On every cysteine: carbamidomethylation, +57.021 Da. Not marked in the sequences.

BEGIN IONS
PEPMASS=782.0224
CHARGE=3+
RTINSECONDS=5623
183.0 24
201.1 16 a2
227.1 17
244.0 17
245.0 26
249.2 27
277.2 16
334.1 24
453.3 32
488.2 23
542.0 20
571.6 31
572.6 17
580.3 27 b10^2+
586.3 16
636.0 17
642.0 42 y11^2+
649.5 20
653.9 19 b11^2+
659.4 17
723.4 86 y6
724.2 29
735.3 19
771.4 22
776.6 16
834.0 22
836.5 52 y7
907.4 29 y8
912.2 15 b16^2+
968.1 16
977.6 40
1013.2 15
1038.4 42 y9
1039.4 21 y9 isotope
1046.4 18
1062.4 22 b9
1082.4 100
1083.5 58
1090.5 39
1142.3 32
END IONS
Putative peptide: IDIDM[Oxidation]TIEDPM[Oxidation]MALSDQFAR (80%); alternatively IDIDM[Oxidation]TIEDPMM[Oxidation]ALSDQFAR (5%)
The fragments leave the site open.
Species: Filifactor alocis
Measured neutral mass: 2343.045 Da

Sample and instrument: The sample analysed here came from Filifactor alocis. The study compares the whole proteomes of a Filifactor alocis reference strain and nine clinical oral isolates by label-free quantification, in triplicate cultures per strain. Strains carrying the RTX toxin gene ftxA are compared with strains lacking it. Conditions of this sample: material: cells; medium: fastidious anaerobe agar; time: 3 days; extract: tryptic digest (PreOmics iST). The proteins had been digested by trypsin. Tandem mass spectra were obtained on Orbitrap Fusion by means of HCD fragmentation. MS2 resolution: low (0.5 m/z tolerance).